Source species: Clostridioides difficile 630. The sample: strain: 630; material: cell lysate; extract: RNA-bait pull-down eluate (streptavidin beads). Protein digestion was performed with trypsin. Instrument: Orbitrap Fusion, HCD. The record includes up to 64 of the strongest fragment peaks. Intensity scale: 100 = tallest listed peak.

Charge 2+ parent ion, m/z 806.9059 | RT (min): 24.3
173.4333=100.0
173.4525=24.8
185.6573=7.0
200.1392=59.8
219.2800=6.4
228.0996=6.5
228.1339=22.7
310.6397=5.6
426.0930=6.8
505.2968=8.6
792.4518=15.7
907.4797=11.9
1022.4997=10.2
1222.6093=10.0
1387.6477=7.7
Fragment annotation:
m/z 505.2968: y4
m/z 792.4518: y7 +SSI
m/z 907.4797: y8 +N[Deamidated]
m/z 1022.4997: y9 +D
m/z 1222.6093: y11 +SL
m/z 228.1339: b2 +NI
m/z 200.1392: a2
Matches:
1) NIYSLDN[Deamidated]SSIEKTK (90%)
Modifications: deamidation on N7
Calculated monoisotopic mass: 1611.7992 Da
Explained intensity: 46%
Bond coverage: 6 of 13
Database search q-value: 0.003
Observed mass: 1611.797 Da
Order taken from the database: N1-I2, S4-L5, S8-I10, E11-K14